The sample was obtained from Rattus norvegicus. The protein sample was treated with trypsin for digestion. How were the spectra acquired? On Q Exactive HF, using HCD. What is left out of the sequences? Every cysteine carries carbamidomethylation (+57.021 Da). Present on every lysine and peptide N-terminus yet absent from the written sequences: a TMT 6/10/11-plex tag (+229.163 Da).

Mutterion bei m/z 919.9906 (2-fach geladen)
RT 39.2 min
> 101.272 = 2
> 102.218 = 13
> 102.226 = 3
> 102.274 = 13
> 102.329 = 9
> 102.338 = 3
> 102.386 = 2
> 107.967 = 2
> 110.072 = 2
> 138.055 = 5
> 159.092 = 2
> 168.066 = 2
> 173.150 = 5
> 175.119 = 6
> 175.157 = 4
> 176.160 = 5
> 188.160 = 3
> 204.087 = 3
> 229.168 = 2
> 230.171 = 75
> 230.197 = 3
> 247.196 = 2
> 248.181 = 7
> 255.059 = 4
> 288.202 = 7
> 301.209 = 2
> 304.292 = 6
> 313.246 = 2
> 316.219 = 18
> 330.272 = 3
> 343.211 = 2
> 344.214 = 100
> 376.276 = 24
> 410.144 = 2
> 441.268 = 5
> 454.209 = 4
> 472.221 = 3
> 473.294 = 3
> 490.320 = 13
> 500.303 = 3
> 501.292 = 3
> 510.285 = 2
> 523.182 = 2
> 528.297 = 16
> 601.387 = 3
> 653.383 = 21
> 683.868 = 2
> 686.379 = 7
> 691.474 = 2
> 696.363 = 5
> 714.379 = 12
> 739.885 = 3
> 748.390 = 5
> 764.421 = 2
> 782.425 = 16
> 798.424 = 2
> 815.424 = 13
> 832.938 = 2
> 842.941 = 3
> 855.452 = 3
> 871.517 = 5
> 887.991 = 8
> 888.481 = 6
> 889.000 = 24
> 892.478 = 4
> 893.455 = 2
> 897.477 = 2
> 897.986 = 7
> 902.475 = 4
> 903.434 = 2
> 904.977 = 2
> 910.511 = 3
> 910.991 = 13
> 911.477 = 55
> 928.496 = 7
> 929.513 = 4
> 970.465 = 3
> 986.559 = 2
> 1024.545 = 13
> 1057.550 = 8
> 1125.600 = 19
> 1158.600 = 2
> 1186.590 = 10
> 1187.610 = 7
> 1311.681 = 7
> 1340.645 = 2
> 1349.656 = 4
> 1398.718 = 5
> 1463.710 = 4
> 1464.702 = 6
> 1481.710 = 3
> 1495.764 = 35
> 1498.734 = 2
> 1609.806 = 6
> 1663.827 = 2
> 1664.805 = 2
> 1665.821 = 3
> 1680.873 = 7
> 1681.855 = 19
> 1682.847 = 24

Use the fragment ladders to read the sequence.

The uncharged mass of the precursor at m/z 919.9906 (2+) is 1837.967 Da.

Series: y; read from: C-terminus; start: water plus a proton (19.018):
y1 376.276: +357.258 = K(+229.16)
y2 490.320: +114.044 = N
y3 653.383: +163.063 = Y
y4 782.425: +129.042 = E
y5 911.477: +129.052 = E
y6 1024.545: +113.068 = L/I
y7 1125.600: +101.055 = T
y8 1311.681: +186.081 = W
y9 1398.718: +87.037 = S
y10 1495.764: +97.046 = P
From the last y ion up to MH+: 343.21 = N with the terminal +229.16

b series, N-terminal residue first, counted from a proton (1.007):
b1 344.214: +343.207 = N with the terminal +229.16
b2 441.268: +97.054 = P
b3 528.297: +87.029 = S
b4 714.379: +186.082 = W
b5 815.424: +101.045 = T
b6 928.496: +113.072 = L/I
b7 1057.550: +129.054 = E
b8 1186.590: +129.040 = E
b9 1349.656: +163.066 = Y
b10 1463.710: +114.054 = N
From the last b ion to the whole peptide (MH+ - H2O): 357.25 = K(+229.16)

Peptide: NPSWTIEEYNK | calculated mass: 1837.962 Da. The mass differences alone cannot distinguish L from I.

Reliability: very high, 99%
Peak identities: 159.09 (immonium W), 230.17 (cleaved tag), 316.22 (a(1)), 344.21 (b(1)), 376.28 (y(1)), 441.27 (b(2)), 472.22 (int(PSWT)), 473.29 (y(2)-NH3), 490.32 (y(2)), 500.30 (a(3)), 510.29 (b(3)-H2O), 528.30 (b(3)), 653.38 (y(3)), 686.38 (a(4)), 696.36 (b(4)-H2O), 714.38 (b(4)), 739.89 (y(10)-NH3 2+), 748.39 (y(10) 2+), 764.42 (y(4)-H2O), 782.43 (y(4)), 815.42 (b(5)), 893.46 (y(5)-H2O), 910.51 (b(6)-H2O), 910.99 (prec-H2O 2+), 911.48 (y(5)), 928.50 (b(6)), 1024.55 (y(6)), 1057.55 (b(7)), 1125.60 (y(7)), 1158.60 (a(8)), 1186.59 (b(8)), 1311.68 (y(8)), 1349.66 (b(9)), 1398.72 (y(9)), 1463.71 (b(10)), 1464.70 (b(10) iso1), 1495.76 (y(10))